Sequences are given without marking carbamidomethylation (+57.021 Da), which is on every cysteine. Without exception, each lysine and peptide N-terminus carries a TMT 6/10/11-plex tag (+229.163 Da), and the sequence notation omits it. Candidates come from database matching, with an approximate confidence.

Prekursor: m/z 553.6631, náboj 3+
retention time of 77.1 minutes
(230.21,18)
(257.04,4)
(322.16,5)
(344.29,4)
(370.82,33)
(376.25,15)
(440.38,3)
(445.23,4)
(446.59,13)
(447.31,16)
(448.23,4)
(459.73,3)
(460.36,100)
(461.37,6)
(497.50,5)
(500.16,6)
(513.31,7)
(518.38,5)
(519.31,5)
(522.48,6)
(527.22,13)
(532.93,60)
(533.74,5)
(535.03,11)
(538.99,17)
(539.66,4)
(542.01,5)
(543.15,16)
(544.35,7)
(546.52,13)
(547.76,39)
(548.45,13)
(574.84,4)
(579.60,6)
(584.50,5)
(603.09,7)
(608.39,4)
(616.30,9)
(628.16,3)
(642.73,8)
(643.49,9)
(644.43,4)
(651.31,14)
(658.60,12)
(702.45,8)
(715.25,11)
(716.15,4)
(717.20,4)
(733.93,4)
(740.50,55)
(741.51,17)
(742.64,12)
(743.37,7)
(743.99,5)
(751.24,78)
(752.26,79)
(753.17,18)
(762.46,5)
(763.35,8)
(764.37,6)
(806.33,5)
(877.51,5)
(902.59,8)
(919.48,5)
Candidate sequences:
1) NTGNFRPPVAK, 0.99
Theoretical neutral mass: 1657.9670 Da; Precursor error: +0.3 ppm; Bond coverage: 10 of 10; Protein: Inactive tyrosine-protein kinase PEAK1 (PEAK1, Q9H792); Taxon: Homo sapiens; Precursor neutral mass: 1657.967 Da; Stretches of unproven order: none
Identified fragments: 344.29: b1, 370.82: y5²⁺, 376.25: y1, 445.23: b2, 447.31: y2, 448.23: y2 13C, 460.36: b6²⁺, 522.48: y7²⁺, 546.52: y3, 547.76: prec-H2O³⁺, 548.45: b8-H2O²⁺, 579.60: y8²⁺, 616.30: b4, 642.73: b10²⁺, 643.49: y4, 644.43: y4 13C, 658.60: y10²⁺, 740.50: y5, 741.51: y5 13C, 763.35: b5, 919.48: b6

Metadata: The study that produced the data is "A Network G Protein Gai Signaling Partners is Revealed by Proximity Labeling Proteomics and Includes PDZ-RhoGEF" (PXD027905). Sample organism: Homo sapiens. Proteins were digested with trypsin. Instrument = Orbitrap Fusion; fragmentation = CID. Fragment m/z values are accurate only to about 0.5.